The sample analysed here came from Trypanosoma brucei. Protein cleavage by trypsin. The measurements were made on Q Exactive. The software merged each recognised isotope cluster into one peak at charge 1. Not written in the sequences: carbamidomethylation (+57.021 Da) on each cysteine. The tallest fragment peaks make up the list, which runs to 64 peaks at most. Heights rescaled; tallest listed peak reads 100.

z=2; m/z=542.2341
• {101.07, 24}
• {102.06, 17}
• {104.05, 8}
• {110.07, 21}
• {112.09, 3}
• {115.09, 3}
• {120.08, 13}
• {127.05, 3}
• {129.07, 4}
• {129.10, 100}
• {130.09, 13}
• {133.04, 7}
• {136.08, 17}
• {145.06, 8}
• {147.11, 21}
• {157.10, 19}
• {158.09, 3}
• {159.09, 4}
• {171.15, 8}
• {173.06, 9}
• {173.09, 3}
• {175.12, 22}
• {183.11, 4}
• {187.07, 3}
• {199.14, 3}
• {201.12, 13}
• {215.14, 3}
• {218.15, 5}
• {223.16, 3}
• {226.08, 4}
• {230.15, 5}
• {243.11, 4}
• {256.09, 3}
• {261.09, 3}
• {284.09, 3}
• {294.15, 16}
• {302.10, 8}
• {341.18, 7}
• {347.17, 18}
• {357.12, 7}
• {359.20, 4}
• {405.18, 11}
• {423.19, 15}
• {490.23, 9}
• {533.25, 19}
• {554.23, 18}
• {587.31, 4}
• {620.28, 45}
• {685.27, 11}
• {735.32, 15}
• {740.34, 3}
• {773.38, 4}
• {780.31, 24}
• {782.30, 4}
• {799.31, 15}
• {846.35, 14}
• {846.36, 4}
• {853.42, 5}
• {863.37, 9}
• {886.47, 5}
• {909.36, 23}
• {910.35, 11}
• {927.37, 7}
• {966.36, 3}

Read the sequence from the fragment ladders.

The precursor ion at m/z 542.2341 carries charge 2+, so its neutral mass is 1082.454 Da.

With water plus a proton (19.018) as the starting point, the y ladder from the C-terminus reads:
y1 147.11: +128.09 = K
y2 294.15: +147.04 = M(+15.99)
y3 423.19: +129.04 = E
y4 554.23: +131.04 = M
y5 685.27: +131.04 = M
y6 799.31: +114.04 = N
y7 927.37: +128.06 = Q
Last y -> MH+ (whole peptide): 156.09 = a gap, perhaps R, or G + V

Result: [156.09]QNMMEM[Oxidation]K, incomplete where a mass is shown.

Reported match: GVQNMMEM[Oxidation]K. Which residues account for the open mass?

GV weighs 156.090, for the gap of 156.09.
Whole peptide: calculated 1082.456 Da, measured 1082.454.

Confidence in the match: firm, 99%
Annotated peaks:
101.07 Imm-Q
102.06 Imm-E
104.05 Imm-M
129.10 a2
130.09 y1-NH3
147.11 y1
157.10 b2
230.15 y2-CH4SO
243.11 int. QN
261.09 int. ME
294.15 y2
359.20 y3-CH4SO
405.18 y3-H2O
423.19 y3
490.23 y4-CH4SO
554.23 y4
685.27 y5
735.32 y6-CH4SO
799.31 y6
863.37 y7-CH4SO
909.36 y7-H2O
910.35 y7-NH3
927.37 y7